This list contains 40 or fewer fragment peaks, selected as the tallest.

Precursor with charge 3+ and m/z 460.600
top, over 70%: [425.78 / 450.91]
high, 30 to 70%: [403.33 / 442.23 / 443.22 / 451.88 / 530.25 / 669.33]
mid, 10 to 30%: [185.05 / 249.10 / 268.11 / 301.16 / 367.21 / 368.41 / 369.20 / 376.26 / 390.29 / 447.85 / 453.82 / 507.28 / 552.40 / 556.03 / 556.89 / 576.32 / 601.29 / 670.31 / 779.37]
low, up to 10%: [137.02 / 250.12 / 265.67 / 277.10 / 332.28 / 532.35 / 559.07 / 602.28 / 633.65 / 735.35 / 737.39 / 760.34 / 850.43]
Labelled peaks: a2 at 249.10, y4(2+) at 265.67, y2 at 268.11, b2 at 277.10, y5(2+) at 301.16, y3 at 367.21, b7(2+) at 390.29, b8(2+) at 425.78, b9(2+) at 507.28, y4 at 530.25, y10(2+) at 552.40, b10(2+) at 556.89, b5-NH3 at 576.32, y5 at 601.29, y5 isotope at 602.28, y11(2+) at 633.65, b7 at 779.37, b8 at 850.43
Matches:
#1 LYR(+6)PGSVAYVSR(+6) (prob. 0.99)
Modified residues: a heavy SILAC label on R3 and a heavy SILAC label on R12 | Chemical formula: C50[13C]12H98N18O17 | Bond coverage: 6 of 11 | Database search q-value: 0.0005 | From protein: ATP-citrate synthase (ACLY, P53396) | Residues: 651-662 | Protein's organism: Homo sapiens

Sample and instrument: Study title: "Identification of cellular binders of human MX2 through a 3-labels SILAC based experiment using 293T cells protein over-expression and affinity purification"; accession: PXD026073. Taxon: Homo sapiens. Sample details: strain: 293T; material: cell lysate; extract: streptavidin affinity purification. Protease: trypsin. Acquired on LTQ Orbitrap Velos. Fragment masses are of low resolution, good to about 0.5 m/z.